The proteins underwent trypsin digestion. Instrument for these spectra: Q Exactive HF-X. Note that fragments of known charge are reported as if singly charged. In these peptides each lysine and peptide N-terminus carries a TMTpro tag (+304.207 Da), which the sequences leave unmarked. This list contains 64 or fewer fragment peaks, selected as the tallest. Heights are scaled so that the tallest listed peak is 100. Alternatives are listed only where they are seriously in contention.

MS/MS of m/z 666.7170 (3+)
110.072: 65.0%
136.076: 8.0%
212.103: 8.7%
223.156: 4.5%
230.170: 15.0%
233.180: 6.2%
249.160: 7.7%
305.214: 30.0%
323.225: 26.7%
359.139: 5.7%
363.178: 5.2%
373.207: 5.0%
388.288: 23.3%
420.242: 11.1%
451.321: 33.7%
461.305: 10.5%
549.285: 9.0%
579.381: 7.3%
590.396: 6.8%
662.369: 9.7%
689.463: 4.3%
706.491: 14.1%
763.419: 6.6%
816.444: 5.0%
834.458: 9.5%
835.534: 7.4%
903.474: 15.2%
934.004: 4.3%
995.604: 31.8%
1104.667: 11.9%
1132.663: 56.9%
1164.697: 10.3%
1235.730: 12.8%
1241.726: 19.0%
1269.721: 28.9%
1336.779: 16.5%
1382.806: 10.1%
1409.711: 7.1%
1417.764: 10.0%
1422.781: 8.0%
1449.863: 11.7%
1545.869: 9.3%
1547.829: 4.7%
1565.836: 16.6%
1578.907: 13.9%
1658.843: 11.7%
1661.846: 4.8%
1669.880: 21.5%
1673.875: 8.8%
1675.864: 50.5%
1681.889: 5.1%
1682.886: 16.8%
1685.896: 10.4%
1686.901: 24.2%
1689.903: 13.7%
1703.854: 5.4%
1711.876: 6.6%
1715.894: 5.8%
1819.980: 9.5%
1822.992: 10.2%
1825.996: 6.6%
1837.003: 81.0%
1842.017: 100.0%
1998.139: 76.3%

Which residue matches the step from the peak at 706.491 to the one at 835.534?
Observed difference: 129.043. Matching residue: glutamate (E). Residue mass: 129.043.

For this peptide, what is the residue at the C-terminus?
Lysine, symbol K.

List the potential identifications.
DELTASLEEVRK
Certainty: 99%

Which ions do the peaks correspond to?
whole tag (305.214); b1 (420.242); y1 (451.321); b2 (549.285); y2-NH3 (590.396); b3 (662.369); y3-NH3 (689.463); y3 (706.491); b4 (763.419); b5-H2O (816.444); b5 (834.458); y4 (835.534); b6-H2O (903.474); y7 (1164.697); y8 (1235.730); y9 (1336.779); y10 (1449.863); b11 (1547.829); y11 (1578.907); prec (1998.139)

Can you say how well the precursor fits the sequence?
From the calculated m/z, 666.7169, an error of +0.1 ppm follows.

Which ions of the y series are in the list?
y1, y3, y4, y7, y8, y9, y10 and y11.